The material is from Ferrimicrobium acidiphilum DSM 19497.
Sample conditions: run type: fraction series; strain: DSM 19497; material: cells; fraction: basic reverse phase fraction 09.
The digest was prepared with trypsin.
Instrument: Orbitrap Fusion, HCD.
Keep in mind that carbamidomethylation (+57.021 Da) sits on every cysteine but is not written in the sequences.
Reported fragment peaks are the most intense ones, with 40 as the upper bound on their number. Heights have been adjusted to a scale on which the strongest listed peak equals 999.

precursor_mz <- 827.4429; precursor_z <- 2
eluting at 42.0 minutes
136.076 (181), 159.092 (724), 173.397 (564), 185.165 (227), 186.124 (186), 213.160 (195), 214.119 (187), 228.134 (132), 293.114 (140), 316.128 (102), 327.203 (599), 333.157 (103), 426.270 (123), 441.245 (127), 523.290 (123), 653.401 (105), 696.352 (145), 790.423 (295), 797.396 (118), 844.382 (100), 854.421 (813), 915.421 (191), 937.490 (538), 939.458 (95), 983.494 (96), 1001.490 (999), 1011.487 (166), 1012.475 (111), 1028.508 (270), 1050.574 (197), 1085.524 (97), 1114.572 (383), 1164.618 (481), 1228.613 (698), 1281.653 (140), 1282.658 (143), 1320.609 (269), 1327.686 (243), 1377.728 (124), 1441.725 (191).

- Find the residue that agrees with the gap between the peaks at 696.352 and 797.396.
  The match is threonine (T): gap 101.044, residue mass 101.048.

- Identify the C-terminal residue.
  R, arginine.

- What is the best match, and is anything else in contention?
  VINVNLFGTFNM[Oxidation]LR
ID confidence: firm, 99%

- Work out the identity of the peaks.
  185.17 -> a2 | 186.12 -> int(NV-CO) | 213.16 -> b2 | 214.12 -> int(NV) | 228.13 -> int(IN) | 327.20 -> b3 | 426.27 -> b4 | 441.25 -> int(INVN) | 523.29 -> b5-NH3 | 653.40 -> b6 | 696.35 -> y5 | 790.42 -> y7-CH4SO | 797.40 -> y6 | 854.42 -> y7 | 937.49 -> y8-CH4SO | 1001.49 -> y8 | 1050.57 -> y9-CH4SO | 1114.57 -> y9 | 1164.62 -> y10-CH4SO | 1228.61 -> y10 | 1327.69 -> y11 | 1377.73 -> y12-CH4SO | 1441.73 -> y12

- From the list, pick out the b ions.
  b2, b3, b4 and b6.

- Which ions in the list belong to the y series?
  y5, y6, y7, y8, y9, y10, y11 and y12.